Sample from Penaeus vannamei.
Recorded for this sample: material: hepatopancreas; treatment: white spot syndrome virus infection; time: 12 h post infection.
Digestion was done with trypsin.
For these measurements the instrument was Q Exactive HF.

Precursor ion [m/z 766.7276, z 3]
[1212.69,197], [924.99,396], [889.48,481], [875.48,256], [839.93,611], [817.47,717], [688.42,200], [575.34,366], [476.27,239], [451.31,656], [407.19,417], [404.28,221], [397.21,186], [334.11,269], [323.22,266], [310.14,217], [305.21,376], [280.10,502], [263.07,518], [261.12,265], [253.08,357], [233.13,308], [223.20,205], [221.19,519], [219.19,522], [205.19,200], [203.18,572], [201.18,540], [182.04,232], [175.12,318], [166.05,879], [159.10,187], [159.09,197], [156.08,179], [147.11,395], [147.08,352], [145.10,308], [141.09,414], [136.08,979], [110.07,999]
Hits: {"[+304.2054]-GNVLEPQGIVHDDVAVANM[+15.9949]": 0.99}
Calculated mass: 2297.1629 Da
Error: -0.8 ppm
Cleavages seen: 9 of 18
Organism: Penaeus vannamei
Observed mass: 2297.161 Da
Order not fixed by the main ion series: G1-V3, P6-I9, V10-D13, V16-A17
Assigned peaks:
m/z 166.05: y1
m/z 280.10: y2
m/z 575.34: b3
m/z 688.42: b4
m/z 817.47: b5
m/z 1212.69: b9
m/z 839.93: b13++
m/z 889.48: b14++
m/z 924.99: b15++
m/z 263.07: y2-NH3
m/z 334.11: y3-NH3
m/z 110.07: immonium H